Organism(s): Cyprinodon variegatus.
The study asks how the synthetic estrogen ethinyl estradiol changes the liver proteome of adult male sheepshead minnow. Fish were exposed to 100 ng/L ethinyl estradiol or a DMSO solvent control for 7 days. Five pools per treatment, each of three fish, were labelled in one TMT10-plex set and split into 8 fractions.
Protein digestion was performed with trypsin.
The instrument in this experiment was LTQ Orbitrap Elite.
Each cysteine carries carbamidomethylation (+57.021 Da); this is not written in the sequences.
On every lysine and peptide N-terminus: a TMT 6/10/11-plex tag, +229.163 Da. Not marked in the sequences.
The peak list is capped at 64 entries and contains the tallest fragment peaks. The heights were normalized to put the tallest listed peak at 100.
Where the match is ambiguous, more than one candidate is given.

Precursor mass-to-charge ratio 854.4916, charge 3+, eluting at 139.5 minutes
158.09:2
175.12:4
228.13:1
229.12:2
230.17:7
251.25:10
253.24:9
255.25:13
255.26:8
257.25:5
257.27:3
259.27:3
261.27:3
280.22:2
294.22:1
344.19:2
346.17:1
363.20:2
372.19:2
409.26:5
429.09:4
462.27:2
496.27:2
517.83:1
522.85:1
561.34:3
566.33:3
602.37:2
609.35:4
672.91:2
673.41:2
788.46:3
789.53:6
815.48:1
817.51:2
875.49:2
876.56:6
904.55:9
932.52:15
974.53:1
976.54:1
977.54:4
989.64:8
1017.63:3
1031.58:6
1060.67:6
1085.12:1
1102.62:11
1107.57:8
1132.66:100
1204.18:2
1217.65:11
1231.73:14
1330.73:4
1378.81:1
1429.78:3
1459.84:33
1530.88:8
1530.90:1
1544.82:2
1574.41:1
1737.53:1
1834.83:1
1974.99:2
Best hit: KTESIDVLDAVGSNIVVSTR
Confidence: 99%
PTMs: only the fixed ones
Elemental formula: C105[13C]8H195N27[15N]2O37
Calculated mass: 2560.4478 Da
Explained intensity: 70%
Cleavages seen: 16 of 19
Precursor neutral mass: 2560.453 Da
Order taken from the database: T2-E3, N14-I15, S18-T19
Annotated peaks:
m/z 175.12: y1
m/z 363.20: y3
m/z 462.27: y4
m/z 561.34: y5
m/z 788.46: y7
m/z 875.49: y8
m/z 932.52: y9
m/z 1031.58: y10
m/z 1102.62: y11
m/z 1217.65: y12
m/z 1330.73: y13
m/z 1544.82: y15
m/z 294.22: b1^2
m/z 817.51: b3
m/z 409.26: b3^2
m/z 904.55: b4
m/z 1017.63: b5
m/z 1132.66: b6
m/z 1231.73: b7
m/z 672.91: b8^2
m/z 1459.84: b9
m/z 1530.88: b10
m/z 815.48: b11^2
m/z 158.09: y1-17
m/z 346.17: y3-17
m/z 876.56: a4
m/z 989.64: a5
m/z 228.13: int NI
m/z 229.12: int ID
m/z 372.19: int GSNI
m/z 230.17: whole tag
m/z 673.41: b8^2+i